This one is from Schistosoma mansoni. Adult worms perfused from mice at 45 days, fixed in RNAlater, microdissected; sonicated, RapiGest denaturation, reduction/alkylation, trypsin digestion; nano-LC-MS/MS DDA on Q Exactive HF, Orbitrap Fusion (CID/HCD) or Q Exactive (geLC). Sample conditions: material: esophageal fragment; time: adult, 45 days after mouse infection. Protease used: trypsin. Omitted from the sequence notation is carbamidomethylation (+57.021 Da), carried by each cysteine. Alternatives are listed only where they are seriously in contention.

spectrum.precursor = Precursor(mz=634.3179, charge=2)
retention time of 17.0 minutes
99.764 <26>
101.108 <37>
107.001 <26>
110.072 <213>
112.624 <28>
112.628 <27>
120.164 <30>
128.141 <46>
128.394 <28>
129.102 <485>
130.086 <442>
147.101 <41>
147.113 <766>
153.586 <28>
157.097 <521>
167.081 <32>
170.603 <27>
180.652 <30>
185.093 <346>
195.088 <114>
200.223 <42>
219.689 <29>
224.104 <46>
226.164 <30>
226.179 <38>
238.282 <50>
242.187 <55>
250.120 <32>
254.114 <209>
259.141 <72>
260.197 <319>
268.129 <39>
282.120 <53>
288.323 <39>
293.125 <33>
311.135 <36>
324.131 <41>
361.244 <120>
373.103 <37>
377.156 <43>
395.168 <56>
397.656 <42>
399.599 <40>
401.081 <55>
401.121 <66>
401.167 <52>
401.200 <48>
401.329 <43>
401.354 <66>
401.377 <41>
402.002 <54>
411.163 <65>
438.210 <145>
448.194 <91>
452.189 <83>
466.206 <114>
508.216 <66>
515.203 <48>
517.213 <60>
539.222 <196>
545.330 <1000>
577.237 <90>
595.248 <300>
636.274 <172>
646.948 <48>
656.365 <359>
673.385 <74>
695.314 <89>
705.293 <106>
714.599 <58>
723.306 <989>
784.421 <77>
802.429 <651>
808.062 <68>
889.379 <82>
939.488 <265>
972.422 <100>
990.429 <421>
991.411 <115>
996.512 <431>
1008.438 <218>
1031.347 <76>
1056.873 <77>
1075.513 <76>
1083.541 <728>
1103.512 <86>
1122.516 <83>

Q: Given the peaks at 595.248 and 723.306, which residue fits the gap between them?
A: The difference is 128.058, which corresponds to glutamine (Q), residue mass 128.059.

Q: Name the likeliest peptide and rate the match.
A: {"SPSGHEQPSTLK": 0.99}

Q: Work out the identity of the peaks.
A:
147.113  y1
260.197  y2
361.244  y3
545.330  y5
673.385  y6
802.429  y7
939.488  y8
996.512  y9
1083.541  y10
185.093  b2
466.206  b5
595.248  b6
723.306  b7
1008.438  b10
129.102  y1-H2O
130.086  y1-NH3
242.187  y2-H2O
656.365  y6-NH3
784.421  y7-H2O
167.081  b2-H2O
254.114  b3-H2O
311.135  b4-H2O
448.194  b5-H2O
577.237  b6-H2O
705.293  b7-H2O
889.379  b9-H2O
990.429  b10-H2O
991.411  b10-NH3
1103.512  b11-H2O
157.097  a2
438.210  a5
695.314  a7
195.088  internal-GH
282.120  internal-SGH
324.131  internal-GHE
377.156  internal-HEQ-H2O
395.168  internal-HEQ
411.163  internal-SGHE
452.189  internal-GHEQ
508.216  internal-PSGHE
636.274  internal-PSGHEQ
101.108  imm K
110.072  imm H

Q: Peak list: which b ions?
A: b2, b5, b6, b7 and b10.

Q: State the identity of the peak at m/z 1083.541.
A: The ion observed at m/z 1083.541 is y10. It represents the last 10 residues (SGHEQPSTLK), charge 1+.

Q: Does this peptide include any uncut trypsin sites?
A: There are none.